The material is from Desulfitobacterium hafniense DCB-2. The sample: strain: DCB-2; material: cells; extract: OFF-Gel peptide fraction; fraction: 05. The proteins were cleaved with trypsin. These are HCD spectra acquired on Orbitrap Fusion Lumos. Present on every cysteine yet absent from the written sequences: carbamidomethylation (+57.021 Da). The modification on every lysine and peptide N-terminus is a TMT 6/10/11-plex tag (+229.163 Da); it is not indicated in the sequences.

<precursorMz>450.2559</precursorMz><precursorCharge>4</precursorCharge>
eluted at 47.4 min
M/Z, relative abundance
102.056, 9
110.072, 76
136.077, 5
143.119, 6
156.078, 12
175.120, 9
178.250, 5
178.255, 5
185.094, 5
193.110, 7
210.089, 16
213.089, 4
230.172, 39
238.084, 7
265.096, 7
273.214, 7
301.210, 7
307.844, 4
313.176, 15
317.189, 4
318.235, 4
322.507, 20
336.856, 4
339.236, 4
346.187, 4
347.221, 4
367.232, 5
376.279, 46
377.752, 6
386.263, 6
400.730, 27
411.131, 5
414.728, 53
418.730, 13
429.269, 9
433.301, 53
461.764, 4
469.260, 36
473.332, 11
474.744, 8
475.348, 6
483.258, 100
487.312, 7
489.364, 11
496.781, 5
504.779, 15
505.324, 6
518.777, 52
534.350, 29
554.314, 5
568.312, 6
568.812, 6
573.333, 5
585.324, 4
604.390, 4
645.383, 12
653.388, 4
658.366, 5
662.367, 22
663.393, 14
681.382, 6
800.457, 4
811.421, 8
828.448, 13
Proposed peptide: ERSPEHAVETGK
Chance of being right: 99%
Molecular formula: C71[13C]8H130N20[15N]2O25
Mass error: +8.8 ppm
Matched intensity: 61%
Bond coverage: 7 of 11
From protein: Radical SAM domain protein (Dhaf_2654, B8FW68)
Species: Desulfitobacterium hafniense
Order taken from the database: E1-E5
Assigned peaks: 102.06 -> Imm-E, 110.07 -> Imm-H, 185.09 -> int. SP, 230.17 -> cleaved tag, 322.51 -> b6^3, 346.19 -> b7^3, 376.28 -> y1, 414.73 -> b5^2, 433.30 -> y2, 474.74 -> b6-NH3^2, 483.26 -> b6^2, 518.78 -> b7^2, 534.35 -> y3, 568.31 -> b8^2, 568.81 -> b8^2 isotope, 585.32 -> b3-NH3, 645.38 -> y4-H2O, 663.39 -> y4, 800.46 -> a5, 811.42 -> b5-NH3, 828.45 -> b5